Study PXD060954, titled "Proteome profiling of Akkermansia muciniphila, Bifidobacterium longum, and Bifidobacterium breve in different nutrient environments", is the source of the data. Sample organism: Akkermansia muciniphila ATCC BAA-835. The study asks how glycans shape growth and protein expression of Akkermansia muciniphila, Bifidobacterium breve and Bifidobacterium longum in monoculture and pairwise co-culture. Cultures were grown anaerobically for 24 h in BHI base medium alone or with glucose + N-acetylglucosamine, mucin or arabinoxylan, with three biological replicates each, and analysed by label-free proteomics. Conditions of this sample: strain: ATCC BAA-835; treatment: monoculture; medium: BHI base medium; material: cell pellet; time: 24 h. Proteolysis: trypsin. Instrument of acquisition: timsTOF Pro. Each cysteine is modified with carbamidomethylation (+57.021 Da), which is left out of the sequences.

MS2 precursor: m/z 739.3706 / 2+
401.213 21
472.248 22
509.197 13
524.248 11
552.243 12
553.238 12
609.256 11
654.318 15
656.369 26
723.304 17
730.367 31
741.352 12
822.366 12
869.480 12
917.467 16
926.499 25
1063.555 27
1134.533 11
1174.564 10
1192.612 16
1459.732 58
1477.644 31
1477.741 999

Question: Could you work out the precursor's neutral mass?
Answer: 1476.727 Da, calculated as (m/z − 1.00728) × 2.

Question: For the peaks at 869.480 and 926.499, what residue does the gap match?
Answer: The gap equals 57.019 and corresponds to glycine (G), which has a residue mass of 57.021.

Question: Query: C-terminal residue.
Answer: Arginine [R].

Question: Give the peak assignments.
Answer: y3 +PER = 401.213 | y4 +A = 472.248 | y6 +AL = 656.369 | y8 +NV = 869.480 | y9 +G = 926.499 | y10 +H = 1063.555 | y11 +E = 1192.612 | y12++ +D = 654.318 | b5 = 552.243 | b6 +G = 609.256 | b7 +N = 723.304 | b8 +V = 822.366 | b12 = 1174.564 | precursor-H2O++ = 730.367

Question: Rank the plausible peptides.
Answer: AVDEHGNVALAPER
Match confidence: 0.99

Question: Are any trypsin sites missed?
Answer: No, none.

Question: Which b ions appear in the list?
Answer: b5, b6, b7, b8 and b12.

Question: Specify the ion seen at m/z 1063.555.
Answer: That's y10 at m/z 1063.555, in other words the last 10 residues (HGNVALAPER), charge 1+.

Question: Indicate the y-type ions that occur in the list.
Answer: y3, y4, y6, y8, y9, y10, y11 and y12.